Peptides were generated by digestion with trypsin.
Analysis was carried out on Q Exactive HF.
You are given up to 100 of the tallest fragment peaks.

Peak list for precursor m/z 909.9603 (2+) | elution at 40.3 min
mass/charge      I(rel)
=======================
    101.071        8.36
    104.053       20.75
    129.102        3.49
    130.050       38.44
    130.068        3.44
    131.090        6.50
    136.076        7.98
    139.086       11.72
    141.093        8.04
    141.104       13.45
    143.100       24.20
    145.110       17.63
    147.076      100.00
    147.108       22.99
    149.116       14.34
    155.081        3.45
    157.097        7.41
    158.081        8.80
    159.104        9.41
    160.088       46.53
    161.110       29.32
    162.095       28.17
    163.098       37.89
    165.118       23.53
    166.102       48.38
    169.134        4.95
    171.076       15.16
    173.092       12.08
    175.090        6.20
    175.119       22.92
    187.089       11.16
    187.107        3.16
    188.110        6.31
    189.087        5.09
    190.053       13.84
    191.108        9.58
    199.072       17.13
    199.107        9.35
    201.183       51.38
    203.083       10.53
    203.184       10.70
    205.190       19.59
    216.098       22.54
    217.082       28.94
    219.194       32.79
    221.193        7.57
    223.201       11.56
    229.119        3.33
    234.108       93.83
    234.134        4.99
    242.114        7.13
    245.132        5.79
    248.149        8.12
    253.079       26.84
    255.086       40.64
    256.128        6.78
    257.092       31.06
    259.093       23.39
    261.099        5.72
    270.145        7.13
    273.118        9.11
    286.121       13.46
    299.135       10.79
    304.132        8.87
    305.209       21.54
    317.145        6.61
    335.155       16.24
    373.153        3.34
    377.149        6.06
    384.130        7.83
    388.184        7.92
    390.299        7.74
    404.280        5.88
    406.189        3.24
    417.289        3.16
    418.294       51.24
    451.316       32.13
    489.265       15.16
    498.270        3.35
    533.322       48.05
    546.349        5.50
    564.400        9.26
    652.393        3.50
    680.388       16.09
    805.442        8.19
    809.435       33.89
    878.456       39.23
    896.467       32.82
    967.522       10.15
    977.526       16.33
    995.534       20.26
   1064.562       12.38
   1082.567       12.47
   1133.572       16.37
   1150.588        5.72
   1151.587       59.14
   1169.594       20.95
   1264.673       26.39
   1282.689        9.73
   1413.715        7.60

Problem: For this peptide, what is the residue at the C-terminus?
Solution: Q, glutamine.

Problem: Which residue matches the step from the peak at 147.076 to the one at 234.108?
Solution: The spacing comes out at 87.032. That corresponds to serine (S), residue mass 87.032.

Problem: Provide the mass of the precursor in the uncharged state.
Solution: First m/z − 1.00728, then × 2: 1817.906 Da.

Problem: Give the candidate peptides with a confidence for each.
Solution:
#1 (+304.21)-IDFESVSSIMATSQ, probability 0.99

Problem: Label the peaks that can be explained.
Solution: 147.076 -> y1 +Q, 234.108 -> y2 +S, 335.155 -> y3 +T, 406.189 -> y4 +A, 418.294 -> b1 +(+304.21)-I, 533.322 -> b2 +D, 680.388 -> b3 +F, 809.435 -> b4 +E, 896.467 -> b5 +S, 995.534 -> b6 +V, 1082.567 -> b7 +S, 1169.594 -> b8 +S, 1282.689 -> b9 +I, 1413.715 -> b10 +M, 130.050 -> y1-NH3, 216.098 -> y2-H2O, 217.082 -> y2-NH3, 317.145 -> y3-H2O, 388.184 -> y4-H2O, 878.456 -> b5-H2O, 977.526 -> b6-H2O, 1064.562 -> b7-H2O, 1151.587 -> b8-H2O, 1264.673 -> b9-H2O, 390.299 -> a1, 652.393 -> a3, 155.081 -> internal AT-H2O, 171.076 -> internal TS-H2O, 173.092 -> internal AT, 175.090 -> internal MA-CO, 187.107 -> internal SV, 189.087 -> internal TS, 203.083 -> internal MA, 245.132 -> internal IM, 286.121 -> internal MAT-H2O, 304.132 -> internal MAT, 101.071 -> immonium Q, 104.053 -> immonium M

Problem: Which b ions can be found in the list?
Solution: b1, b2, b3, b4, b5, b6, b7, b8, b9 and b10.